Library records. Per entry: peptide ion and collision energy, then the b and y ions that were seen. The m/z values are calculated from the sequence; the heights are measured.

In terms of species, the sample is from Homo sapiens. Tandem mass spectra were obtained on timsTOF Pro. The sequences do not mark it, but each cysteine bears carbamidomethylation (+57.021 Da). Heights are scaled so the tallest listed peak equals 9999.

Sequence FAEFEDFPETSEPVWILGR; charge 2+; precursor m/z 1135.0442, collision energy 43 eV
- 345.2245 | 9442 "y3"
- 458.3085 | 6825 "y4"
- 624.2664 | 5634 "b5"
- 644.3879 | 3095 "y5"
- 739.2933 | 8886 "b6"
- 840.5090 | 9999 "y7"
- 886.3618 | 8969 "b7"
- 1157.6313 | 5712 "y10"
- 1383.7267 | 4206 "y12"
- 1429.5795 | 5478 "b12"
- 1530.7952 | 8095 "y13"

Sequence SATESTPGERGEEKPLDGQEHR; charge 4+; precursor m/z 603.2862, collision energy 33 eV
- 441.2205 | 9999 "y3"
- 741.3275 | 5288 "y6"
- 854.4115 | 4792 "y7"
- 868.9192 | 7519 "y15^2+"
- 917.4456 | 4875 "y16^2+"
- 951.4643 | 3635 "y8"

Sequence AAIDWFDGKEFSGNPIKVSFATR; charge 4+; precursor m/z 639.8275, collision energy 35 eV
- 347.2037 | 3364 "y3"
- 404.7374 | 6303 "y7^2+"
- 494.2722 | 2654 "y4"
- 509.8058 | 4975 "y9^2+"
- 557.2719 | 3127 "b5"
- 566.8273 | 4170 "y10^2+"
- 581.3042 | 2322 "y5"
- 595.3380 | 3933 "y11^2+"
- 638.8541 | 4502 "y12^2+"
- 680.3726 | 9999 "y6"
- 712.3882 | 5165 "y13^2+"
- 776.9095 | 4502 "y14^2+"
- 808.4676 | 8056 "y7"
- 818.3755 | 1564 "b15^2+"
- 840.9570 | 4975 "y15^2+"
- 869.4678 | 3269 "y16^2+"
- 921.5516 | 1896 "y8"
- 926.9813 | 5073 "y17^2+"
- 1000.5154 | 1327 "y18^2+"
- 1018.6044 | 3554 "y9"
- 1132.6473 | 2795 "y10"
- 1133.5262 | 1564 "b10"
- 1151.0686 | 2275 "y20^2+"
- 1276.7008 | 2890 "y12"

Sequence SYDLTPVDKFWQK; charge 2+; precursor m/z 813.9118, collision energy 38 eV
- 251.1026 | 6616 "b2"
- 366.1296 | 1615 "b3"
- 461.2507 | 923 "y3"
- 479.2137 | 1769 "b4"
- 580.2613 | 9999 "b5"
- 608.3191 | 3000 "y4"
- 736.4141 | 3383 "y5"
- 776.3825 | 4152 "b7"
- 1047.5621 | 5156 "y8"
- 1148.6099 | 4152 "y9"
- 1166.5729 | 2922 "b10"
- 1352.6521 | 2693 "b11"
- 1480.7107 | 3230 "b12"